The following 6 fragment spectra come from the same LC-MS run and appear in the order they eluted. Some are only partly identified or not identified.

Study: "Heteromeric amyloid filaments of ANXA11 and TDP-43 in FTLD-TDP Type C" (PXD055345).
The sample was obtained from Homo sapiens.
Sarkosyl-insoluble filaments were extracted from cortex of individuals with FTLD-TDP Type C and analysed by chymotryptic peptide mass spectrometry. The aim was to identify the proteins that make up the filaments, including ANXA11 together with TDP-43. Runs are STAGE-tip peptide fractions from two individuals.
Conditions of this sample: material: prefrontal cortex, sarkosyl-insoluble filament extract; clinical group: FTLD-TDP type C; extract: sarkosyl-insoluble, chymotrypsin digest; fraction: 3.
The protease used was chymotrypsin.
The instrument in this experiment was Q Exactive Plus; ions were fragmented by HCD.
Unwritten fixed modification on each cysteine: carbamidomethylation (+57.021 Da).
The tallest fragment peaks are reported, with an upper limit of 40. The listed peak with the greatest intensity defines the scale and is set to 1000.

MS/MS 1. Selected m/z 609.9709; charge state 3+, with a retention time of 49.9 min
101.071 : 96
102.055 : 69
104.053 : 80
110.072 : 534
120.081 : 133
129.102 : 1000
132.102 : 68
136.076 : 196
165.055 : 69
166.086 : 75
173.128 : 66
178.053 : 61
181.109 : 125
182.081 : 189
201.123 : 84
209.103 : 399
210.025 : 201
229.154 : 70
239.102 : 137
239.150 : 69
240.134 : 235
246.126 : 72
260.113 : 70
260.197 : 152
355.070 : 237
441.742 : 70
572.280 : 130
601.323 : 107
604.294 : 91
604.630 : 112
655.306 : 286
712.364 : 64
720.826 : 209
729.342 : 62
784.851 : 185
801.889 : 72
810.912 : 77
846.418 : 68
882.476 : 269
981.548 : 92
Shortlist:
- HACIGGTNVRNEMQKL, 0.90
Calculated mass: 1826.8880 Da
Bonds covered: 5 of 15
What each peak is:
132.10 → y1
260.20 → y2
209.10 → b2
655.31 → b12 2+
720.83 → b13 2+
784.85 → b14 2+
801.89 → y14-NH3 2+
181.11 → a2
604.29 → prec-NH3 3+
101.07 → imm(Q)
102.06 → imm(E)
104.05 → imm(M)
110.07 → imm(H)
604.63 → prec-NH3 3+ iso1

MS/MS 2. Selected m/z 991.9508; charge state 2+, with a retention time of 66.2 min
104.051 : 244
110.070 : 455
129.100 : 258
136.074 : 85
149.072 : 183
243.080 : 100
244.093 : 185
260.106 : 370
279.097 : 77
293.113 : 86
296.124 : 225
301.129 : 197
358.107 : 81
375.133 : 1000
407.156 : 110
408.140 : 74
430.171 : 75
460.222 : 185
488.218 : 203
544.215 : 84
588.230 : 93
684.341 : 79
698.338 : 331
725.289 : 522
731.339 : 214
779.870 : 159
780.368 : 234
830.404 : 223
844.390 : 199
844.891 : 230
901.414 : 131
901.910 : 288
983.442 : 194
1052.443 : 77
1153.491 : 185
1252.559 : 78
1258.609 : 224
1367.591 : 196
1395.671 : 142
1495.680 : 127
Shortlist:
- MQDLKDVTNNVHYENY, 0.99
Calculated mass: 1981.8840 Da
Bonds covered: 12 of 15
What each peak is:
296.12 → y2
588.23 → y4
725.29 → y5
1052.44 → y8
1153.49 → y9
1252.56 → y10
1367.59 → y11
1495.68 → y12
260.11 → b2
375.13 → b3
488.22 → b4
731.34 → b6
830.40 → b7
1258.61 → b11
1395.67 → b12
698.34 → b12 2+
779.87 → b13 2+
844.39 → b14 2+
901.41 → b15 2+
279.10 → y2-NH3
407.16 → y3-H2O
408.14 → y3-NH3
243.08 → b2-NH3
358.11 → b3-NH3
460.22 → a4
983.44 → prec-NH3 2+
244.09 → int(QD)
293.11 → int(YE)
301.13 → int(HY)
430.17 → int(HYE)
544.22 → int(HYEN)
104.05 → imm(M)
110.07 → imm(H)
136.07 → imm(Y)
780.37 → b13 2+ iso1
844.89 → b14 2+ iso1

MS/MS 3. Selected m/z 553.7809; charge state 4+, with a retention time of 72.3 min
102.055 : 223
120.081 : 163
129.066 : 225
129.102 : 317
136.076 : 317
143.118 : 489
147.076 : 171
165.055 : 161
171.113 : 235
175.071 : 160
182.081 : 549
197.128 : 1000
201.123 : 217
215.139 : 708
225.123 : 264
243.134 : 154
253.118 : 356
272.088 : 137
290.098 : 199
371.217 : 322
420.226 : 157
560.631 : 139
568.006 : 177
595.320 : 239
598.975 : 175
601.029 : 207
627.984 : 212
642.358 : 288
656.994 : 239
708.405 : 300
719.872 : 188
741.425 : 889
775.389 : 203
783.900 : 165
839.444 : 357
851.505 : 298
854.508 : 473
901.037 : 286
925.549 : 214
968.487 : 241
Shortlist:
- ELSSDLQDKQVEMLERKY as its M+1 isotope, 0.99
Calculated mass: 2210.0889 Da
Bonds covered: 11 of 17
What each peak is:
182.08 → y1
595.32 → y4
708.41 → y5
839.44 → y6
420.23 → y6 2+
968.49 → y7
719.87 → y11 2+
783.90 → y12 2+
560.63 → y13 3+
598.98 → y14 3+
627.98 → y15 3+
656.99 → y16 3+
243.13 → b2
147.08 → y2-NH3 2+
775.39 → y12-NH3 2+
225.12 → b2-H2O
102.06 → a1
215.14 → a2
175.07 → int(SS)
201.12 → int(LS)
272.09 → int(SSD-H2O)
290.10 → int(SSD)
136.08 → imm(Y)

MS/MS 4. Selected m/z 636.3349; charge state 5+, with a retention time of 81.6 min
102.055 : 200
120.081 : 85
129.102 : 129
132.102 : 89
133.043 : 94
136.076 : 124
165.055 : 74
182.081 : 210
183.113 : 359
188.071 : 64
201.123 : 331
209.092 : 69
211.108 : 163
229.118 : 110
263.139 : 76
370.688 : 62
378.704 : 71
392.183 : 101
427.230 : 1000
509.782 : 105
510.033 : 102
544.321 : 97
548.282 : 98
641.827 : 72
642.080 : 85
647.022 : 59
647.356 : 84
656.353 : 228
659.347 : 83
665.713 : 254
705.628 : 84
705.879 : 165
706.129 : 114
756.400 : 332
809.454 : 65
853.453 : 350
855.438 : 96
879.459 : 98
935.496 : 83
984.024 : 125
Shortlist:
- EVEPSDTIENVKAKIQDKEGIPPDQQRL as its M+1 isotope, 0.60
What each peak is:
132.10 → y1
544.32 → y4
659.35 → y5
756.40 → y6
378.70 → y6 2+
853.45 → y7
427.23 → y7 2+
229.12 → b2
211.11 → b2-H2O
102.06 → a1
201.12 → a2

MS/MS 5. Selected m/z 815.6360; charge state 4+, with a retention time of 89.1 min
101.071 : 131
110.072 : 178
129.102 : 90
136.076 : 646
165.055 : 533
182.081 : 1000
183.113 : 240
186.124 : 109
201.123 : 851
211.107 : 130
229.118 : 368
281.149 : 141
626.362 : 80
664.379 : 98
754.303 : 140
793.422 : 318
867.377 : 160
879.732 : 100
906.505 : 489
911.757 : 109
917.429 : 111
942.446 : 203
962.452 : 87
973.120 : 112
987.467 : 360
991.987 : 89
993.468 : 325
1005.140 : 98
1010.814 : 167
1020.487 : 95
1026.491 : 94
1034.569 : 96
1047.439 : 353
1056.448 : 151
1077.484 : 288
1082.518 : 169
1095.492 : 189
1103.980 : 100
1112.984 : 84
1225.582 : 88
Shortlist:
- EVISDEHGIDPTGSYHGDSDLQLERINVY as its M+1 isotope, 0.90
Calculated mass: 3257.5113 Da
Bonds covered: 11 of 28
What each peak is:
182.08 → y1
281.15 → y2
664.38 → y5
793.42 → y6
906.51 → y7
1034.57 → y8
1082.52 → y19 2+
973.12 → y26 3+
1010.81 → y27 3+
229.12 → b2
867.38 → b8
1095.49 → b10
1056.45 → b20 2+
1112.98 → b21 2+
993.47 → b27 3+
1026.49 → b28 3+
211.11 → b2-H2O
962.45 → b9-H2O
1077.48 → b10-H2O
1047.44 → b20-H2O 2+
1103.98 → b21-H2O 2+
201.12 → a2
101.07 → imm(Q)
110.07 → imm(H)
136.08 → imm(Y)

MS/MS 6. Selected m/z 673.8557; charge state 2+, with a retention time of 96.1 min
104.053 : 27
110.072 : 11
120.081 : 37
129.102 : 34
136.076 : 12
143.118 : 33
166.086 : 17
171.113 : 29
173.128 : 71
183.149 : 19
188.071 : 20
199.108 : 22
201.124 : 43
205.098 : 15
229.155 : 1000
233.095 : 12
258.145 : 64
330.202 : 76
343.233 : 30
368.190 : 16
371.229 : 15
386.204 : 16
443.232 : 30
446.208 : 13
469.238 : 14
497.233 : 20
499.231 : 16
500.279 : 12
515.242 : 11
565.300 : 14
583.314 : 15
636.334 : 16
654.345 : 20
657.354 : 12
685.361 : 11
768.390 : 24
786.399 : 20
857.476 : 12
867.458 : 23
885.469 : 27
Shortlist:
- SLGIETAGGVMTPL as its M+1 isotope, 0.99
Calculated mass: 1344.6959 Da
Bonds covered: 7 of 13
What each peak is:
229.16 → y2
330.20 → y3
201.12 → b2
258.15 → b3
371.23 → b4
786.40 → b9
885.47 → b10
443.23 → y4-H2O
583.31 → b6-H2O
654.35 → b7-H2O
768.39 → b9-H2O
867.46 → b10-H2O
173.13 → a2
343.23 → a4
857.48 → a10
143.12 → int(LG-CO)
171.11 → int(LG)
199.11 → int(TP)
233.10 → int(MT)
104.05 → imm(M)